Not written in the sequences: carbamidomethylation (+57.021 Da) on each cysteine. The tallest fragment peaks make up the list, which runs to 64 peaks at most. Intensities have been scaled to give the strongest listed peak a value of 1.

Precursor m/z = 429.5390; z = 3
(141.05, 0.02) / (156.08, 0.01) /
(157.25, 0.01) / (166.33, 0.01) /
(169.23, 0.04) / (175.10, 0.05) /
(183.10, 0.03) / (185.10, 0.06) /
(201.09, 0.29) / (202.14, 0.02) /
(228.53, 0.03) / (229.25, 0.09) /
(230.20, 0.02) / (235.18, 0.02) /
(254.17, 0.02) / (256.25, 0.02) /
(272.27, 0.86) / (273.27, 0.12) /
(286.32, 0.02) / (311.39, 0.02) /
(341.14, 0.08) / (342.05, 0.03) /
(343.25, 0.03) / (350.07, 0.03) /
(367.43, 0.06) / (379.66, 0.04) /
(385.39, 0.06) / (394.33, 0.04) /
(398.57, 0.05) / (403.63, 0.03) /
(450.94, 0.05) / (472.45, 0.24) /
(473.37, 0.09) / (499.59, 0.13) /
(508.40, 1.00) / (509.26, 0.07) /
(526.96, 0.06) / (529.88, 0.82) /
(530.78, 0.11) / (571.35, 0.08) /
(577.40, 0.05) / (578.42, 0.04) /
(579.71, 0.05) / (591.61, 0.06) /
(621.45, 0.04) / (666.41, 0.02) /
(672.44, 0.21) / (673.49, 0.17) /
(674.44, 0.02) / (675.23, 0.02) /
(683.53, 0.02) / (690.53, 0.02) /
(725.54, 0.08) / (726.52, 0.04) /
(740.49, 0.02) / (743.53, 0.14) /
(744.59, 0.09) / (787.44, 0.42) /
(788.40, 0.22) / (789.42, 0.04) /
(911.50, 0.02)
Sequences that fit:
1. DINWHPHDPR (prob. 99%)
Mods: none
Formula: C57H79N19O16
Precursor error: -0.0 ppm
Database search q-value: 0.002
Neutral mass: 1285.595 Da
Stretches of unproven order: D1-I2, P6-H7
Interpreted peaks: 508.40: b8++; 272.27: y2+; 529.88: y8++; 201.09: a2+; 499.59: b8-H2O++ or b8-NH3++; 229.25: b2+; 450.94: b7++; 175.10: y1+; 621.45: y5+; 379.66: y6++; 343.25: b3+; 311.39: y5++

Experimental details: For digestion, trypsin was used. Note that the instrument was LTQ Orbitrap Velos. Low-resolution MS/MS; allow 0.5 m/z on fragment masses.